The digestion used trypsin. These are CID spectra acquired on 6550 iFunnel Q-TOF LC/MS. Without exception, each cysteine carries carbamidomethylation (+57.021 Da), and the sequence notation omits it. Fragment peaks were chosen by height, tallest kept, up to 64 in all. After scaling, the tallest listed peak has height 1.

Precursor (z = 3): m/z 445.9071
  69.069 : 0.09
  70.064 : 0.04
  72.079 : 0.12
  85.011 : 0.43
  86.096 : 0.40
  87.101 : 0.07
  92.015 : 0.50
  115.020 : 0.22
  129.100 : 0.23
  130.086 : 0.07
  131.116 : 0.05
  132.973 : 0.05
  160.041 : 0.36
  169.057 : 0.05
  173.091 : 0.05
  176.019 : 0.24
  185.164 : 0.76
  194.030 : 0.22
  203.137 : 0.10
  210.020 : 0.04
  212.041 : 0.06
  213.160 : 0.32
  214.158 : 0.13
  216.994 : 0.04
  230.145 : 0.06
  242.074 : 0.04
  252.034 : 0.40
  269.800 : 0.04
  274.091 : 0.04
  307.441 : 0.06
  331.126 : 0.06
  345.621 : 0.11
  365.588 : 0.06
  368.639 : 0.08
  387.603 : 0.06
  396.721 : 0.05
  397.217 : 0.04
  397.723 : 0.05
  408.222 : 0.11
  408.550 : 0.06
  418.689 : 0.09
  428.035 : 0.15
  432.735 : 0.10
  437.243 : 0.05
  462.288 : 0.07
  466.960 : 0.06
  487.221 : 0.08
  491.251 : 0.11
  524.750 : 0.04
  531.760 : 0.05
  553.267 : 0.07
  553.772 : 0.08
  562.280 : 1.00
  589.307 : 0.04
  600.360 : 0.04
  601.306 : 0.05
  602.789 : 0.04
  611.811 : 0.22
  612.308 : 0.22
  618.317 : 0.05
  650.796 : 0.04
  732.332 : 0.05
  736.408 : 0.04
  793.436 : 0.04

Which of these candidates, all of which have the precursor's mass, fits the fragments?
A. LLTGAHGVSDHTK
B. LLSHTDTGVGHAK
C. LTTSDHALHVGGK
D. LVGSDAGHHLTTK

Which one? D, LVGSDAGHHLTTK. b and y ions with a match: 1 for A, 2 for B, 1 for C and 8 for D.

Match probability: 99%
Assigned peaks: V immonium = 72.079 | L/I immonium = 86.096 | L/I immonium iso1 = 87.101 | y1-H2O+ = 129.100 | y1-NH3+ = 130.086 | a2+ = 185.164 | b2+ = 213.160 | int(GSDA) = 331.126 | y7++ = 397.217 | y8++ = 432.735 | y4+ = 462.288 | y11-H2O++ = 553.267 | y11-NH3++ = 553.772 | y11++ = 562.280 | y12++ = 611.811 | y12++ iso1 = 612.308 | y6+ = 736.408 | y7+ = 793.436